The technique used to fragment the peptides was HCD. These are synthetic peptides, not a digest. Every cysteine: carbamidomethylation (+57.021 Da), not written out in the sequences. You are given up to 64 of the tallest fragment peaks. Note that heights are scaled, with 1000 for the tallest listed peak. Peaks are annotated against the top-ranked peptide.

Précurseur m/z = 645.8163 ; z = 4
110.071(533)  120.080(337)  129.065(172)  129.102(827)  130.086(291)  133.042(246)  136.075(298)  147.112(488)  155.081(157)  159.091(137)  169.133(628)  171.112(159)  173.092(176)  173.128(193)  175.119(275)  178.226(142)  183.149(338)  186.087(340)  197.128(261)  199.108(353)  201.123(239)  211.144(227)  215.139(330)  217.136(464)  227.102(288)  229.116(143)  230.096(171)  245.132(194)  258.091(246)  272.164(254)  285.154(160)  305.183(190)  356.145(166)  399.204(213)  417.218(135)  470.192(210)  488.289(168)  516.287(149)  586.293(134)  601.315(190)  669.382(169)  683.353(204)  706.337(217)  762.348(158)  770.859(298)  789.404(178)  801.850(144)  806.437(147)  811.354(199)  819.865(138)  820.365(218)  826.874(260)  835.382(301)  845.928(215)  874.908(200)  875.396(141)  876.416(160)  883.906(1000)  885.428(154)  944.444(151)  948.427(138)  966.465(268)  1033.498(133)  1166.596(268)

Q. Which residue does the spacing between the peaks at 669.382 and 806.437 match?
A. The distance between the peaks is 137.055, which fits the residue mass of histidine (H), 137.059.

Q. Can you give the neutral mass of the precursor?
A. Multiplying (m/z − 1.00728) by 4 gives a neutral mass of 2579.236 Da.

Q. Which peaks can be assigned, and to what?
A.
m/z 883.906: y15++
m/z 129.102: y1-H2O
m/z 110.071: immonium H
m/z 147.112: y1
m/z 217.136: a2
m/z 199.108: internal PE-CO
m/z 186.087: internal GQ
m/z 183.149: internal IP-CO
m/z 835.382: y14++
m/z 770.859: y13++
m/z 130.086: y1-NH3
m/z 227.102: internal PE
m/z 966.465: y8
m/z 1166.596: y10
m/z 826.874: y14-NH3++
m/z 133.042: immonium C(cam)
m/z 201.123: internal SL
m/z 211.144: internal IP
m/z 706.337: y12++
m/z 399.204: b4-H2O
m/z 470.192: internal PEEN
m/z 683.353: b7-H2O
m/z 874.908: y15-H2O++
m/z 245.132: b2
m/z 173.128: internal SL-CO
m/z 305.183: y3
m/z 789.404: y7-NH3
m/z 173.092: internal TA
m/z 669.382: y6
m/z 488.289: a5
m/z 356.145: internal PEE
m/z 285.154: internal VGQ
m/z 171.112: internal AV
m/z 762.348: y13-NH3++
m/z 155.081: internal TA-H2O
m/z 516.287: b5
m/z 806.437: y7
m/z 875.396: y15-NH3++
m/z 417.218: b4

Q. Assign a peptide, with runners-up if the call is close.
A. LMTAVGQIPEENMSLCHARHASK
Match confidence: almost certain
Runners-up: none

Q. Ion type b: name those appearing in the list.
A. b2, b4 and b5.

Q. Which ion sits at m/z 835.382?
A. Ion: y14++. m/z: 835.382. Corresponds to the last 14 residues (EENMSLCHARHASK), charge 2+.

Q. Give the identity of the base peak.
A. The identity of the m/z 883.906 peak is y15++: the last 15 residues (PEENMSLCHARHASK), charge 2+.

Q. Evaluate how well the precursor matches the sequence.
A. m/z calculated: 645.8174. Resulting error: -1.8 ppm.